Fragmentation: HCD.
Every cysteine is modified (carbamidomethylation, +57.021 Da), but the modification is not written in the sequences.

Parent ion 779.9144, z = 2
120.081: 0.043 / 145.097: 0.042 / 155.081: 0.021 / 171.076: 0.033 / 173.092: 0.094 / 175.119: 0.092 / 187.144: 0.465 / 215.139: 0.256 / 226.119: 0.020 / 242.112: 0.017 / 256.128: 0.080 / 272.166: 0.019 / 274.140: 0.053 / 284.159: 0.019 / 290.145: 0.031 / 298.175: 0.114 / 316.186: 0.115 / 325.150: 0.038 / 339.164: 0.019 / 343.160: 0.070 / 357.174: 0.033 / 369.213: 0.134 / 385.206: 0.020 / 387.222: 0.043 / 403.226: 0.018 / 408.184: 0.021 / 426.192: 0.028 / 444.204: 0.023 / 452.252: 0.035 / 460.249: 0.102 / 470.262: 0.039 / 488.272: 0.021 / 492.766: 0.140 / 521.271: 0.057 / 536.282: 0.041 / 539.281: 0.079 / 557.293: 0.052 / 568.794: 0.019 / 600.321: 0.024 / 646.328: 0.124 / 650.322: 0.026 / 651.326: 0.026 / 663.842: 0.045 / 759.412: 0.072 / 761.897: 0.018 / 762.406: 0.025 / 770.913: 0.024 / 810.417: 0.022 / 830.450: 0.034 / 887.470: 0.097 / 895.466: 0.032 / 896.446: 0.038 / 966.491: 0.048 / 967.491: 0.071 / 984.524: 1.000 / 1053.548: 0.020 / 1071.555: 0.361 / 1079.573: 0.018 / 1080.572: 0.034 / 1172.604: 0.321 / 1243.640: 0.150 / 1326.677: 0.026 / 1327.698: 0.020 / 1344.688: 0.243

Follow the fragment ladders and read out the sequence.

With m/z 779.9144 and charge 2+, the precursor has a neutral mass of 1557.814 Da.

In the y series, reading runs from the C-terminus and begins at water plus a proton (19.018):
y1 175.119: +156.101 = R
y2 290.145: +115.026 = D
y3 403.226: +113.081 = L/I
y4 460.249: +57.023 = G
y5 646.328: +186.079 = W
y6 759.412: +113.084 = L/I
y7 830.450: +71.038 = A
y8 887.470: +57.020 = G
y9 984.524: +97.054 = P
y10 1071.555: +87.031 = S
y11 1172.604: +101.049 = T
y12 1243.640: +71.036 = A
y13 1344.688: +101.048 = T
From the end of the y ladder to the whole peptide (MH+): 214.13 = a gap, perhaps L/I + T

Series: b; read from: N-terminus; start: a proton (1.007):
b2 215.139: +214.132 = a gap, perhaps L/I + T
b3 316.186: +101.047 = T
b4 387.222: +71.036 = A
b5 488.272: +101.050 = T

So far the sequence reads (214.132 Da)TATSPGALWGLDR, with masses in place of the unread parts. Any L could be I.

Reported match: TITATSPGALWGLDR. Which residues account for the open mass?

TI weighs 214.132, for the gap of 214.132.
Calculated mass 1557.815 Da; observed 1557.814 Da.

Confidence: 99%
Peaks accounted for: 145.097 is internal TA-CO; 155.081 is internal PG; 173.092 is internal TA; 175.119 is y1; 187.144 is a2; 215.139 is b2; 226.119 is internal PGA; 242.112 is internal SPG; 256.128 is internal TAT-H2O; 274.140 is internal TAT; 290.145 is y2; 298.175 is b3-H2O; 316.186 is b3; 343.160 is internal TSPG; 357.174 is internal ATSP; 369.213 is b4-H2O; 387.222 is b4; 403.226 is y3; 460.249 is y4; 470.262 is b5-H2O; 488.272 is b5; 492.766 is y9²⁺; 536.282 is y10²⁺; 557.293 is b6-H2O; 646.328 is y5; 663.842 is y13-H2O²⁺; 759.412 is y6; 770.913 is prec-H2O²⁺; 830.450 is y7; 887.470 is y8; 967.491 is y9-NH3; 984.524 is y9; 1053.548 is y10-H2O; 1071.555 is y10; 1172.604 is y11; 1243.640 is y12; 1326.677 is y13-H2O; 1344.688 is y13